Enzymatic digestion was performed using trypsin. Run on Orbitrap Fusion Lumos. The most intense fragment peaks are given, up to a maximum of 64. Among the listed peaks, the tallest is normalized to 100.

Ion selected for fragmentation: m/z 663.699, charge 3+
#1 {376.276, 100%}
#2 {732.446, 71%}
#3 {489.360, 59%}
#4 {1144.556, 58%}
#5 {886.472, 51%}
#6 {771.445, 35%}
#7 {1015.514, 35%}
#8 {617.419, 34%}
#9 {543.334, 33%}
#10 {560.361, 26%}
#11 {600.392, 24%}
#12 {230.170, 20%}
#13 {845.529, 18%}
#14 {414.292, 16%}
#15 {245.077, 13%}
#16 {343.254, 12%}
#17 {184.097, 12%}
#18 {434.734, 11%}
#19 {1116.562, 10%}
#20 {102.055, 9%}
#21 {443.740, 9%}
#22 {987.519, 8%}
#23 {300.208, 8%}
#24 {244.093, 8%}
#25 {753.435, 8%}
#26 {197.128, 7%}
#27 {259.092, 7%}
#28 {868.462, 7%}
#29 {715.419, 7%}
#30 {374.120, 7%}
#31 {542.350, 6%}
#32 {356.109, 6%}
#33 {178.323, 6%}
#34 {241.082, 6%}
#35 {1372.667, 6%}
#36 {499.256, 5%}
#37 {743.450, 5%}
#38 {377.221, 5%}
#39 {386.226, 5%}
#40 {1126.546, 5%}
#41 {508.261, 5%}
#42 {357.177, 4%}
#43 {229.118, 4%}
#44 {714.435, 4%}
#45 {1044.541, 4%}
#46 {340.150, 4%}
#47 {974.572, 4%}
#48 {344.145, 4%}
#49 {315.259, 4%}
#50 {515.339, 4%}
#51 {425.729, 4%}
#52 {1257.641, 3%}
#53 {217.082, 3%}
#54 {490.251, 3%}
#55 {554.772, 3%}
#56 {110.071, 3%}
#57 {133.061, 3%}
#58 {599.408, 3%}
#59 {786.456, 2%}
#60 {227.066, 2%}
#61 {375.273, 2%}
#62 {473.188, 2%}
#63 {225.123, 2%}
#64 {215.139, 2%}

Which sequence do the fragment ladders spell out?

At charge 3+, a precursor m/z of 663.699 gives a neutral mass of 1988.075 Da.

y series from the C-terminal end, starting value H2O + H+ (19.018):
y1 376.276: +357.258 = K(+229.16)
y2 489.360: +113.084 = L/I
y3 617.419: +128.059 = Q
y4 732.446: +115.027 = D
y5 845.529: +113.083 = L/I
y6 974.572: +129.043 = E
Mass difference, last y ion to MH+: 1014.51 = a stretch that the mass alone does not identify

b ladder (N-terminus first), start = proton (1.007):
b1 343.254: +342.247 = L/I with the terminal +229.16
b2 414.292: +71.038 = A
b3 543.334: +129.042 = E
b? 771.445: +228.111 = a gap, perhaps D + L/I, or E + V, or M + P
b? 886.472: +115.027 = D
b? 1015.514: +129.042 = E
b? 1144.556: +129.042 = E
b? 1257.641: +113.085 = L/I
b? 1372.667: +115.026 = D
From the last b ion to the whole peptide (MH+ - H2O): 598.40 = a stretch that the mass alone does not identify

Reading, N- to C-terminus: (tmt)-LAE[228.111 Da]DEELDQLK(tmt) (unresolved stretches are given as masses). Each L may be isoleucine.

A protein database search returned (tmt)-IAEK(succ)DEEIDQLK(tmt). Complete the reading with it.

Gap 228.111 -> K(succ) (228.111)
Total: 1988.072 Da calculated, 1988.075 Da from the precursor.

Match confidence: 90%
Fragment matches:
m/z 376.276: y1
m/z 732.446: y4
m/z 489.360: y2
m/z 1144.556: b7
m/z 886.472: b5
m/z 771.445: b4
m/z 1015.514: b6
m/z 617.419: y3
m/z 543.334: b3
m/z 600.392: y3-17
m/z 230.170: cleaved tag
m/z 845.529: y5
m/z 414.292: b2
m/z 245.077: int DE
m/z 343.254: b1
m/z 434.734: b5-18^2
m/z 1116.562: a7
m/z 102.055: immonium E
m/z 443.740: b5^2
m/z 987.519: a6
m/z 244.093: int DQ
m/z 753.435: b4-18
m/z 259.092: int EE
m/z 868.462: b5-18
m/z 715.419: y4-17
m/z 374.120: int DEE
m/z 356.109: int DEE-18
m/z 241.082: int EE-18
m/z 1372.667: b9
m/z 499.256: b6-18^2
m/z 743.450: a4
m/z 377.221: b4-18^2
m/z 386.226: b4^2
m/z 1126.546: b7-18
m/z 508.261: b6^2
m/z 357.177: int IDQ
m/z 229.118: int ID
m/z 714.435: y4-18
m/z 974.572: y6
m/z 344.145: int K(succ)D
m/z 315.259: a1
m/z 515.339: a3
m/z 1257.641: b8
m/z 217.082: int DE-28
m/z 599.408: y3-18
m/z 227.066: int DE-18
m/z 473.188: int EK(succ)D